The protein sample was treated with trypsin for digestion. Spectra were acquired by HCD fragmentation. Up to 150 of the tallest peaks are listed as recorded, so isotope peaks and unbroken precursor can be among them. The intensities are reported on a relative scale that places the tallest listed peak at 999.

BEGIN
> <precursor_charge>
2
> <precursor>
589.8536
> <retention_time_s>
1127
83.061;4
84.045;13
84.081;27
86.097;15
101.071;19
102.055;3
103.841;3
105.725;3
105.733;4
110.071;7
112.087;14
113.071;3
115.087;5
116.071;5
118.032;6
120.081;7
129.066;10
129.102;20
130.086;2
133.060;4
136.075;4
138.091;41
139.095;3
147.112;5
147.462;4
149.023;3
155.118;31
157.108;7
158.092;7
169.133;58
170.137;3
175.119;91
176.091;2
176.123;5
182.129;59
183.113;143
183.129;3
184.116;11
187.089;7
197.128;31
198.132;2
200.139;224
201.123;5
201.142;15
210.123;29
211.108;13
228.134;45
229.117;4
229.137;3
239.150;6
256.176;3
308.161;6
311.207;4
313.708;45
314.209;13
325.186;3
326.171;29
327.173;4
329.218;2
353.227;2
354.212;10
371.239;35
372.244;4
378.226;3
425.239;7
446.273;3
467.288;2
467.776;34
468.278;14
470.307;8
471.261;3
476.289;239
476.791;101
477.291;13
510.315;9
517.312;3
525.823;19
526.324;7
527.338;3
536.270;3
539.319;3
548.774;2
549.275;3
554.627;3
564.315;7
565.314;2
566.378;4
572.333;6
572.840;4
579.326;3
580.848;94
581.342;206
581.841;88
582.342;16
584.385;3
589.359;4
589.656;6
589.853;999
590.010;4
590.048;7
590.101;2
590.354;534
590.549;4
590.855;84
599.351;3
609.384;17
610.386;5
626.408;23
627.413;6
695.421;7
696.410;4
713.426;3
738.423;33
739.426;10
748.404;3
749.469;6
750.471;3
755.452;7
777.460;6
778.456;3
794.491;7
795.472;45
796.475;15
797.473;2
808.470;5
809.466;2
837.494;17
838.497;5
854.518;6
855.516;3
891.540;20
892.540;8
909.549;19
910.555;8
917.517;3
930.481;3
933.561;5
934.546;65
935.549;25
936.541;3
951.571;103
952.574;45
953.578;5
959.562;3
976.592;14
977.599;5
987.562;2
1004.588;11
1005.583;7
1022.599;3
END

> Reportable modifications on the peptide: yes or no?
No, none to report.

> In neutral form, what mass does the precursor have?
1177.693 Da, found by subtracting 1.00728 from the m/z and multiplying the difference by 2.

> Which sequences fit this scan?
1) QVPVEVRPVR, probability 0.99

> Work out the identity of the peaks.
84.045 immonium E-H2O, 101.071 a1+, 102.055 immonium E, 112.087 immonium R-NH3, 157.108 y1-H2O+, 158.092 y1-NH3+, 169.133 internal-VP-CO, 170.137 internal-VP-CO iso1, 175.119 y1+, 176.123 y1+ iso1, 197.128 internal-VP, 198.132 internal-VP iso1, 200.139 a2+, 201.123 internal-VE-CO, 201.142 a2+ iso1, 210.123 b2-H2O+, 211.108 b2-NH3+, 228.134 b2+, 229.117 internal-VE, 229.137 b2+ iso1, 256.176 y2-H2O+, 308.161 b3-NH3+, 313.708 y5++, 314.209 y5++ iso1, 325.186 b3+, 326.171 internal-PVE, 327.173 internal-PVE iso1, 353.227 y3-H2O+, 354.212 y3-NH3+, 371.239 y3+, 372.244 y3+ iso1, 378.226 y6++, 425.239 internal-VPVE, 467.288 y8-H2O++, 467.776 y8-NH3++, 468.278 y8-NH3++ iso1, 476.289 y8++, 476.791 y8++ iso1, 477.291 y8++ iso2, 510.315 y4-NH3+, 517.312 y9-NH3++, 525.823 y9++, 526.324 y9++ iso1, 527.338 y4+, 536.270 b5-NH3+, 580.848 prec-H2O++, 581.342 prec-NH3++, 581.841 prec-NH3++ iso1, 582.342 prec-NH3++ iso2, 589.853 prec++, 609.384 y5-NH3+, 610.386 y5-NH3+ iso1, 626.408 y5+, 627.413 y5+ iso1, 738.423 y6-NH3+, 739.426 y6-NH3+ iso1, 755.452 y6+, 808.470 b7+, 809.466 b7+ iso1, 837.494 y7-NH3+, 838.497 y7-NH3+ iso1, 854.518 y7+, 855.516 y7+ iso1, 933.561 y8-H2O+, 934.546 y8-NH3+, 935.549 y8-NH3+ iso1, 951.571 y8+, 952.574 y8+ iso1, 953.578 y8+ iso2, 976.592 a9+, 977.599 a9+ iso1, 987.562 b9-NH3+, 1004.588 b9+, 1005.583 b9+ iso1

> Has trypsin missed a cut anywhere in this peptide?
None present.

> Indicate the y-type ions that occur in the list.
y1, y3, y4, y5, y6, y7, y8 and y9.

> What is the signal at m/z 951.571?
The annotation at m/z 951.571 is y8+, which stands for the last 8 residues (PVEVRPVR), charge 1+.

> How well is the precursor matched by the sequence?
We calculate m/z 589.8538, so the error is -0.4 ppm.